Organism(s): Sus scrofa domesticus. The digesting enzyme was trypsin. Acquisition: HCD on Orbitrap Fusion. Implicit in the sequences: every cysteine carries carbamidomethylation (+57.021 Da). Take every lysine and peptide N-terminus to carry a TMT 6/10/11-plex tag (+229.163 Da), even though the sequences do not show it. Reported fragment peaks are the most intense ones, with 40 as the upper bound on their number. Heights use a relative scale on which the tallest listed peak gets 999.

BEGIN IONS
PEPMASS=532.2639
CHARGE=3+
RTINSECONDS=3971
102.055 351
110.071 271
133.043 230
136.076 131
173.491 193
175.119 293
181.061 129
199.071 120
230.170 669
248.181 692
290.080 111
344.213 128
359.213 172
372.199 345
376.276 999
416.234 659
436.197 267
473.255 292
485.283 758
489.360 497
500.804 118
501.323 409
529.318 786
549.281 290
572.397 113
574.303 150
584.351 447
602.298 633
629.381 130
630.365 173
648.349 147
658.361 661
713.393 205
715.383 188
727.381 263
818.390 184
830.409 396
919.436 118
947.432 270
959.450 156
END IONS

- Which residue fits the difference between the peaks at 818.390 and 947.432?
  That is a gap of 129.042, so it matches glutamate (E) (residue mass 129.043).

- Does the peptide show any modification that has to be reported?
  Reportable modification: yes; oxidation on M10.

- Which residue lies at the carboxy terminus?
  R = arginine.

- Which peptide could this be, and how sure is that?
  1) EGIECEVINM[+15.9949]R	almost certain

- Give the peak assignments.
  b(3)	529.318
y(4)-64	485.283
cleaved tag	230.170
b(4)	658.361
b(2)	416.234
y(5)-64	584.351
a(3)	501.323
imm(E)	102.055
y(3)-64	372.199
y(1)	175.119
y(4)	549.281
b(6)	947.432
y(3)	436.197
imm(C(cam))	133.043
y(6)-64	713.393
b(5)	818.390
a(4)	630.365
b(1)	359.213
y(5)	648.349
a(6)	919.436
Probably co-isolated: NEEIDEM[+15.9949]IK (3+, m/z 532.28): y(1) 376.276, b(2) 473.255, y(2) 489.360, b(3) 602.298, b(4) 715.383, b(5) 830.409, b(6) 959.450